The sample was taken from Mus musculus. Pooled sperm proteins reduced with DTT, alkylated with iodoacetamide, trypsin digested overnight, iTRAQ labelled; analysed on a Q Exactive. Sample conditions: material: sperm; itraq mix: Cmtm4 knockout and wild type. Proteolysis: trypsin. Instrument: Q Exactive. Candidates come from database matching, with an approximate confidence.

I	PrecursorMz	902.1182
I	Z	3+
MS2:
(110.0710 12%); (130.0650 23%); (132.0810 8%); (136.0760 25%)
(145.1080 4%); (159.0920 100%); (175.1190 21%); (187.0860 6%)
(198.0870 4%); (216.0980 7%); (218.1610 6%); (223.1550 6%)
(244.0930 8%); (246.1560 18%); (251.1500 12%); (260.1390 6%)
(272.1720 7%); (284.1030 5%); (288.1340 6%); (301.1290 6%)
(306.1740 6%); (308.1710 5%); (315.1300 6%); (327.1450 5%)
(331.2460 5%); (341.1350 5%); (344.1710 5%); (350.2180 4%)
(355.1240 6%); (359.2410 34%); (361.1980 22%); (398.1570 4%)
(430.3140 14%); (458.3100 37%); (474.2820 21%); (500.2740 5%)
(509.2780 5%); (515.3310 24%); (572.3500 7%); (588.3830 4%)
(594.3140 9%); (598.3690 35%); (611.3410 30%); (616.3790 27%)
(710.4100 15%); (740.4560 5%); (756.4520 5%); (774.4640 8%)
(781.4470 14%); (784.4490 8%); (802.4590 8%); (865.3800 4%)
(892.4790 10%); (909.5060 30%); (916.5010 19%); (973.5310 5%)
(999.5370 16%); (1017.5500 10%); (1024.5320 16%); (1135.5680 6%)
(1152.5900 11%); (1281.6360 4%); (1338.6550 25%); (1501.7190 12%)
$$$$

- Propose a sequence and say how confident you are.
  (+144.10)-TLVGTWNTWYGEQDQAVHLWR (99%)

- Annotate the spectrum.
  159.0920 W immonium
458.3100 b3
598.3690 b5-H2O
359.2410 b2
611.3410 y4
909.5060 y7
616.3790 b5
1338.6550 y11
136.0760 Y immonium
515.3310 b4
361.1980 y2
175.1190 y1
474.2820 y3
916.5010 b7
246.1560 b1
999.5370 b8-H2O
1024.5320 y8
710.4100 y5
430.3140 a3
781.4470 y6
110.0710 H immonium
251.1500 internal HL
1501.7190 y12
1152.5900 y9
1017.5500 b8
892.4790 y7-NH3
594.3140 y4-NH3
784.4490 b6-H2O
802.4590 b6
244.0930 internal QD
774.4640 a6
216.0980 internal NT
306.1740 y4^2
218.1610 a1
301.1290 internal WN
223.1550 internal HL-CO
315.1300 internal GEQ
288.1340 internal TW
1135.5680 y9-NH3
260.1390 internal TW-CO
331.2460 a2
308.1710 internal AVH
344.1710 y2-NH3
198.0870 internal NT-H2O
1281.6360 y10
588.3830 a5
350.2180 internal VHL
145.1080 tag ion